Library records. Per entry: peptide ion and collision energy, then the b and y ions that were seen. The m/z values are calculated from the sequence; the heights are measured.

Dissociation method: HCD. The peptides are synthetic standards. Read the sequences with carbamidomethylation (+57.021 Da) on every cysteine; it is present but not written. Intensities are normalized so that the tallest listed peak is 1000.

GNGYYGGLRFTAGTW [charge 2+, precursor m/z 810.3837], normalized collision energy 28
-----
1065.548; 1000 [y10]
1228.611; 842 [y11]
205.097; 749 [y1]
306.145; 330 [y2]
229.093; 258 [b3]
1257.601; 205 [b12]
1008.526; 193 [y9]
838.421; 192 [y7]
1415.670; 181 [b14]
1314.623; 173 [b13]
1186.564; 146 [b11]
392.156; 137 [b4]
172.072; 137 [b2]
938.448; 115 [b9]
781.873; 85 [y14++]
708.339; 84 [b14++]
1085.516; 71 [b10]
951.505; 67 [y8]
363.166; 63 [y3]
1448.696; 59 [y13]
434.203; 51 [y4]
555.220; 46 [b5]
1391.674; 44 [y12]
535.251; 42 [y5]
682.320; 40 [y6]
614.809; 24 [y11++]
724.852; 19 [y13++]
-----

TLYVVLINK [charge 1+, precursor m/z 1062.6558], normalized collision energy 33
-----
378.202; 1000 [b3]
477.271; 981 [b4]
576.339; 650 [b5]
215.139; 408 [b2]
487.324; 349 [y4]
261.156; 333 [y2]
689.423; 307 [b6]
374.240; 244 [y3]
586.392; 150 [y5]
147.113; 77 [y1]
848.524; 73 [y7]
-----

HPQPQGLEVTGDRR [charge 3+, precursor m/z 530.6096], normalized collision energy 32
-----
614.326; 1000 [y11++]
726.881; 644 [y13++]
166.114; 290 [y2++]
235.119; 217 [b2]
678.355; 122 [y12++]
331.220; 111 [y2]
352.196; 76 [y6++]
175.119; 64 [y1]
501.770; 34 [y9++]
565.799; 32 [y10++]
645.310; 30 [b6]
887.437; 30 [b8]
363.178; 25 [b3]
604.316; 23 [y5]
1259.601; 21 [b12]
503.268; 18 [y4]
758.394; 17 [b7]
416.717; 17 [y7++]
588.289; 16 [b5]
703.385; 16 [y6]
708.355; 15 [b13++]
302.662; 15 [y5++]
544.280; 13 [b10++]
323.159; 13 [b6++]
1227.644; 10 [y11]
473.259; 7 [y8++]
444.222; 7 [b8++]
832.427; 7 [y7]
986.505; 6 [b9]
294.648; 6 [b5++]
252.138; 5 [y4++]
1002.533; 5 [y9]
379.701; 4 [b7++]
446.247; 3 [y3]
223.627; 3 [y3++]
-----

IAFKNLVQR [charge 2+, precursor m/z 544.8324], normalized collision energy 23
-----
452.772; 1000 [y7++]
488.290; 581 [y8++]
629.373; 580 [y5]
904.536; 242 [y7]
757.468; 206 [y6]
185.128; 176 [b2]
175.119; 124 [y1]
379.238; 122 [y6++]
402.246; 109 [y3]
332.197; 108 [b3]
515.330; 88 [y4]
574.335; 64 [b5]
687.419; 56 [b6]
303.178; 55 [y2]
460.292; 54 [b4]
914.546; 51 [b8]
975.573; 40 [y8]
786.487; 33 [b7]
-----

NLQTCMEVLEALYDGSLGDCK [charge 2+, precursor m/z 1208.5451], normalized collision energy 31
-----
736.329; 1000 [y7]
1014.420; 963 [y9]
851.356; 679 [y8]
1198.541; 667 [y11]
479.192; 638 [y4]
1127.504; 599 [y10]
1440.667; 583 [y13]
307.143; 582 [y2]
356.193; 559 [b3]
1327.583; 532 [y12]
592.276; 382 [y5]
457.241; 287 [b4]
228.134; 269 [b2]
877.354; 213 [b7]
976.423; 196 [b8]
679.308; 184 [y6]
1539.736; 170 [y14]
422.170; 119 [y3]
617.271; 118 [b5]
748.312; 92 [b6]
1089.507; 77 [b9]
1289.586; 68 [b11]
1668.779; 68 [y15]
1218.549; 67 [b10]
1799.819; 42 [y16]
147.113; 21 [y1]
-----

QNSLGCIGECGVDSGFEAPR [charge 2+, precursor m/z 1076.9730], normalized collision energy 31
-----
1380.585; 1000 [y13]
763.373; 476 [y7]
1194.521; 339 [y11]
1710.721; 335 [y16]
1493.669; 333 [y14]
1034.490; 317 [y10]
878.400; 294 [y8]
272.172; 287 [y2]
343.209; 199 [y3]
175.119; 190 [y1]
243.109; 186 [b2]
330.141; 167 [b3]
1323.563; 131 [y12]
676.341; 126 [y6]
500.246; 122 [b5]
1823.805; 82 [y17]
472.251; 73 [y4]
977.469; 66 [y9]
1653.700; 65 [y15]
1910.837; 48 [y18]
619.320; 47 [y5]
-----